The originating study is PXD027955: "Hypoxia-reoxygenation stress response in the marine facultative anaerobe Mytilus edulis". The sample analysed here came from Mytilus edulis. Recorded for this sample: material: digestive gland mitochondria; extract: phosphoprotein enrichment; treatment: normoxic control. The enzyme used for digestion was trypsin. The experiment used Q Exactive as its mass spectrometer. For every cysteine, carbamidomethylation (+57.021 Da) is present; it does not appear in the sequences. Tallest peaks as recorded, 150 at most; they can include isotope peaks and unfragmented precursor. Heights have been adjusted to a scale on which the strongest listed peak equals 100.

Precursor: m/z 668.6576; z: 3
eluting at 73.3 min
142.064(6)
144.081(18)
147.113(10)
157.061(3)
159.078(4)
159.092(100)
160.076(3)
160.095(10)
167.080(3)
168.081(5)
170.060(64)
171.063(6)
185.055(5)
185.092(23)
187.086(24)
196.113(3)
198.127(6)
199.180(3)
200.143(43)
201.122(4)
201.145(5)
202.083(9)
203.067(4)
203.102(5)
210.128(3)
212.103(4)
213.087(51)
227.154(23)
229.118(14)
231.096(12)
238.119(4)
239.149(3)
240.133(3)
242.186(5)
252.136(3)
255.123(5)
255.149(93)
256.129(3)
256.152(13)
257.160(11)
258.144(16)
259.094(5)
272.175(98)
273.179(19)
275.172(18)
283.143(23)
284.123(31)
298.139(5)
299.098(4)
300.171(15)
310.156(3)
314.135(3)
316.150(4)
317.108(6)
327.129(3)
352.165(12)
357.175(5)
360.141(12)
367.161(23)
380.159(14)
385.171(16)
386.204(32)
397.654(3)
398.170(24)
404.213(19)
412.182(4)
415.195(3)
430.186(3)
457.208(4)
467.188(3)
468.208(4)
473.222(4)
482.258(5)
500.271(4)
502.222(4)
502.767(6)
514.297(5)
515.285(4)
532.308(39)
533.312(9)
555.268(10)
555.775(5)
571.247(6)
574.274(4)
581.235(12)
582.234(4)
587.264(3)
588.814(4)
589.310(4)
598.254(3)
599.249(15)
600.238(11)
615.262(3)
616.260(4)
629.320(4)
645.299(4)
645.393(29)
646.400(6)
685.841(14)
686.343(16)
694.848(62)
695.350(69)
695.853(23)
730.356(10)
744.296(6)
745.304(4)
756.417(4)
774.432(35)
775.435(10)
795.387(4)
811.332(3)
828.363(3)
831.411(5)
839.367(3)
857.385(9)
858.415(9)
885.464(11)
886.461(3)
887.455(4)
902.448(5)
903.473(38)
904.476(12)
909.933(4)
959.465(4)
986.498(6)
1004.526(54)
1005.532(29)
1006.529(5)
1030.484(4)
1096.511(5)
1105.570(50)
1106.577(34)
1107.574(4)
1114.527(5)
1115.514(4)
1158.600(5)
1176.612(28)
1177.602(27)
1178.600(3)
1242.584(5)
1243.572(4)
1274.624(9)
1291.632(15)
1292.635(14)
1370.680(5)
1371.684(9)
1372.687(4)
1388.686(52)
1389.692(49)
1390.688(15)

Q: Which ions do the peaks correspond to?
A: 147.113 -> y1 +K, 275.172 -> y2 +Q, 404.213 -> y3 +E, 532.308 -> y4 +K, 645.393 -> y5 +L, 774.432 -> y6 +E, 903.473 -> y7 +E, 1004.526 -> y8 +T, 502.767 -> y8(2+), 1105.570 -> y9 +T, 1176.612 -> y10 +A, 588.814 -> y10(2+), 1291.632 -> y11 +D, 1388.686 -> y12 +P, 694.848 -> y12(2+), 795.387 -> y14(2+) +SN, 300.171 -> b2 +WL, 415.195 -> b3 +D, 502.222 -> b4 +S, 257.160 -> y2-18, 258.144 -> y2-17, 386.204 -> y3-18, 514.297 -> y4-18, 515.285 -> y4-17, 756.417 -> y6-18, 885.464 -> y7-18, 1158.600 -> y10-18, 1274.624 -> y11-17, 1370.680 -> y12-18, 685.841 -> y12-18(2+), 686.343 -> y12-17(2+), 598.254 -> b5-18, 599.249 -> b5-17, 811.332 -> b7-17, 272.175 -> a2, 185.055 -> internal DS-18, 185.092 -> internal PD-28, 201.122 -> internal LD-28, 202.083 -> internal SN, 203.067 -> internal DS, 203.102 -> internal TT, 212.103 -> internal NP, 213.087 -> internal PD, 229.118 -> internal LD, 231.096 -> internal TE, 242.186 -> internal LK, 259.094 -> internal EE, 284.123 -> internal PDA, 298.139 -> internal LDS-18, 299.098 -> internal DSN-18, 316.150 -> internal LDS, 317.108 -> internal DSN, 327.129 -> internal NPD, 360.141 -> internal TEE, 385.171 -> internal PDAT, 398.170 -> internal NPDA, 473.222 -> internal TEEL, 500.271 -> internal EELK, 615.262 -> internal PDATTE, 159.092 -> Imm-W, 160.095 -> Imm-W+i, 273.179 -> a2+i, 533.312 -> y4+i, 646.400 -> y5+i, 695.350 -> y12(2+)+i, 695.853 -> y12(2+)+2i, 775.435 -> y6+i, 886.461 -> y7-18+i, 904.476 -> y7+i, 1005.532 -> y8+i, 1006.529 -> y8+2i, 1106.577 -> y9+i, 1107.574 -> y9+2i, 1292.635 -> y11+i, 1389.692 -> y12+i, 1390.688 -> y12+2i

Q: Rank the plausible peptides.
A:
#1 WLDSNPDATTEELKEQK (confidence 99%)